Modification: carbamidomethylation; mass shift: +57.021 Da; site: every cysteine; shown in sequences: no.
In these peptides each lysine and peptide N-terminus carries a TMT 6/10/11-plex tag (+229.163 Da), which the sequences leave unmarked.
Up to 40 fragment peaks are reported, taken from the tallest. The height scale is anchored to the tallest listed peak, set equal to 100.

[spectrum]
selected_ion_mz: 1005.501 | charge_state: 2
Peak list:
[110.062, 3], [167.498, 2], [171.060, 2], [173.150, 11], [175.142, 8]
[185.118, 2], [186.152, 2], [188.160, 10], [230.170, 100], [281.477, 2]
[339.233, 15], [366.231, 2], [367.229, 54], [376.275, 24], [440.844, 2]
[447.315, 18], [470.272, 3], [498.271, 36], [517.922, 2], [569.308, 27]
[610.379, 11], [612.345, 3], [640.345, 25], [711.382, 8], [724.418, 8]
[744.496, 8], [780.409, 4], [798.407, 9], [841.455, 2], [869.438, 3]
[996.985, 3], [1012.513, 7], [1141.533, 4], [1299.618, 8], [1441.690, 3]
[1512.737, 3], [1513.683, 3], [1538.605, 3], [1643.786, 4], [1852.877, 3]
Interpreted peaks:
376.275	y1
447.315	y2
610.379	y3
724.418	y4
1012.513	y6
1141.533	y7
1299.618	y9
1441.690	y11
1512.737	y12
1643.786	y13
367.229	b1
498.271	b2
569.308	b3
640.345	b4
711.382	b5
798.407	b6
869.438	b7
780.409	b6-18
339.233	a1
470.272	a2
612.345	a4
841.455	a7
996.985	parent-17^2+
230.170	whole tag
Putative IDs:
  HMAAASAECQNYAK 0.99
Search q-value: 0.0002
From protein: Ribosome-binding protein 1 (RRBP1, Q9P2E9)
Species: Homo sapiens
Measured neutral mass: 2008.987 Da

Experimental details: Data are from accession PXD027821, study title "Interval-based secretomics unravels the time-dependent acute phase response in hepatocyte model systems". The biological source of the sample is Homo sapiens. Sample details: material: secretome (cell culture supernatant). The enzyme used for digestion was trypsin. Tandem mass spectra were obtained on Q Exactive.